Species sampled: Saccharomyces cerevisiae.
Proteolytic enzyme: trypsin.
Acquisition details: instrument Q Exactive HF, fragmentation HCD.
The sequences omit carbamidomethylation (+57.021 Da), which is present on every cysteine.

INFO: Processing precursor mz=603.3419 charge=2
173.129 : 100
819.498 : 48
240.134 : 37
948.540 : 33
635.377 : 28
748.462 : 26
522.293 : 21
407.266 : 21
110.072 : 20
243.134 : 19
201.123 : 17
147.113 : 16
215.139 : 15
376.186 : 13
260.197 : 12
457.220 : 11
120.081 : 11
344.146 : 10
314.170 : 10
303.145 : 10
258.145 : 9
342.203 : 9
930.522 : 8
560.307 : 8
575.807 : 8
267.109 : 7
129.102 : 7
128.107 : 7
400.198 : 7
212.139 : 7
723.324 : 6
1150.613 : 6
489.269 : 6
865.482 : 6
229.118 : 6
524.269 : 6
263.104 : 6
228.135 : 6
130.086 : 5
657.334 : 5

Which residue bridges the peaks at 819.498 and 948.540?
The residue matching the gap of 129.042 is glutamate (E), residue mass 129.043.

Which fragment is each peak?
y(1) +K = 147.113, y(2) +L = 260.197, y(3) +F = 407.266, y(4) +D = 522.293, y(5) +L = 635.377, y(6) +L = 748.462, y(7) +A = 819.498, y(8) +E = 948.540, b(3) +GSL = 258.145, y(1)-H2O = 129.102, y(1)-NH3 = 130.086, y(8)-H2O = 930.522, b(3)-H2O = 240.134, SL-CO internal = 173.129, SL internal = 201.123, LE-CO internal = 215.139, LD internal = 229.118, LE internal = 243.134, DF internal = 263.104, LEA internal = 314.170, LLD internal = 342.203, LDF internal = 376.186, LLDF internal = 489.269, imm(F) = 120.081

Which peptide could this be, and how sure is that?
GSLEALLDFLK - 99%